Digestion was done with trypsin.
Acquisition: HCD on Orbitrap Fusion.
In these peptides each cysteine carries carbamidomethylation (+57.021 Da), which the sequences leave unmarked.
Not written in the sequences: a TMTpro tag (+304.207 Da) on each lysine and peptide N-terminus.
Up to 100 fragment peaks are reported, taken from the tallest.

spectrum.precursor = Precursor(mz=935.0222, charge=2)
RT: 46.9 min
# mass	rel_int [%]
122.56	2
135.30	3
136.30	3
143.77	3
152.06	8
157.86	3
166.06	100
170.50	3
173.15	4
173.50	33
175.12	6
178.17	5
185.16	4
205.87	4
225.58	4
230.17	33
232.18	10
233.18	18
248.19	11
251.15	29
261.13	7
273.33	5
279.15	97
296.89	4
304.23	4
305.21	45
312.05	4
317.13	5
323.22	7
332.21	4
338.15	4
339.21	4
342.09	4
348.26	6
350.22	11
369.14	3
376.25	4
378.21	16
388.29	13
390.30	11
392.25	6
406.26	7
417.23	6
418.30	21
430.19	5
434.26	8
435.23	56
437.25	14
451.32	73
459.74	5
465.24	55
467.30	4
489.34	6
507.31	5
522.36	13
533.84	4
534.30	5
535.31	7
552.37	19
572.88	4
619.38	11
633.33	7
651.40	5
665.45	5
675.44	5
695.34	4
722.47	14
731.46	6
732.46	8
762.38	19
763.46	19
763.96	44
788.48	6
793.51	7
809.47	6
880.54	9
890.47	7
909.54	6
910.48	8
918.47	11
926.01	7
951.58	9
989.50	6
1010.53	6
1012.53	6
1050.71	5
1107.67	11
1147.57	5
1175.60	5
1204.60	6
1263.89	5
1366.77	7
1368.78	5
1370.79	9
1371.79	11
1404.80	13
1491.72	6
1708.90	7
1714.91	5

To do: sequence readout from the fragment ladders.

The 2+ precursor at m/z 935.0222 corresponds to a neutral mass of 1868.030 Da.

y ions, from the C-terminus, starting at water plus a proton (19.018):
y1 451.32: +432.30 = K(+304.21)
y2 552.37: +101.05 = T
y3 665.45: +113.08 = L/I
y4 722.47: +57.02 = G
y5 793.51: +71.04 = A
y6 880.54: +87.03 = S
y7 951.58: +71.04 = A
y ion 1107.67: +156.09 = possibly R, or G + V
y ion 1404.80: +297.13 = a gap, not read here
Subtract the last y ion from the whole peptide (MH+): 464.24 = C(+57.02) with the terminal +304.21

b ladder (N-terminus first), start = proton (1.007):
b1 465.24: +464.23 = C(+57.02) with the terminal +304.21
b3 633.33: +168.09 = possibly A + P
b4 762.38: +129.05 = E
b ion 918.47: +156.09 = possibly R, or G + V
b ion 989.50: +71.03 = A
b ion 1147.57: +158.07 = possibly A + S, or G + T
b ion 1204.60: +57.03 = G
MH+ minus water minus the last b ion: 646.43 = a gap, not read here

Partial sequence: C<168.09>E<156.09>ASAGLTK. I and L are not distinguished.

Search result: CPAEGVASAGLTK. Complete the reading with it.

- PA: calculated 168.090, observed 168.09
- GV: calculated 156.090, observed 156.09
The peptide's calculated mass is 1868.032 Da.

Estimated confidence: 99%
Matched peaks: 451.32 y1 | 552.37 y2 | 665.45 y3 | 722.47 y4 | 793.51 y5 | 880.54 y6 | 951.58 y7 | 1107.67 y9 | 1404.80 y12 | 465.24 b1 | 633.33 b3 | 762.38 b4 | 918.47 b6 | 989.50 b7 | 1147.57 b9 | 1204.60 b10 | 437.25 a1 | 534.30 a2 | 890.47 a6 | 926.01 precursor-H2O^2 | 305.21 whole tag